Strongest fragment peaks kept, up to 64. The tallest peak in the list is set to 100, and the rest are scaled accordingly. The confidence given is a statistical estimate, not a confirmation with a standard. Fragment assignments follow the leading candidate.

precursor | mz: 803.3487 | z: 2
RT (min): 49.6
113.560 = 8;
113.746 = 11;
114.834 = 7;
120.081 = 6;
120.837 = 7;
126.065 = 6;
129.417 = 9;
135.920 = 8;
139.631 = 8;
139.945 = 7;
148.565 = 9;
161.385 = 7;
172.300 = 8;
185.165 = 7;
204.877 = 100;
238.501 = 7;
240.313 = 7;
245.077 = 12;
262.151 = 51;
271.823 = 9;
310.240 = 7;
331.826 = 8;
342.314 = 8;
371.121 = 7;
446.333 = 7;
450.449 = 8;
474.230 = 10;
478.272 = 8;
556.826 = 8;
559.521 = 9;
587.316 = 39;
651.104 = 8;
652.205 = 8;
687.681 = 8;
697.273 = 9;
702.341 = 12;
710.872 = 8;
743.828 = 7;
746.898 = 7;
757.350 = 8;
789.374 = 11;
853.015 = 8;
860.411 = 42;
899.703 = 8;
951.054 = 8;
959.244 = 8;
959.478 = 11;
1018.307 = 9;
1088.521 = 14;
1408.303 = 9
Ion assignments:
262.15,y2
371.12,b4-H2O
474.23,y4
587.32,y5
702.34,y6
789.37,y7
860.41,y8
959.48,y9
1088.52,y10
Putative IDs:
1. GSDEEEVASDLPDSR 0.99
PTMs: none
Elemental formula: C63H100N18O31
Theoretical neutral mass: 1604.6802 Da
Precursor mass error: +1.7 ppm
Matched intensity: 32%
Termini: one end was not made by the enzyme

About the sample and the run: The enzyme used for digestion was trypsin. The mass spectrometer was Q Exactive.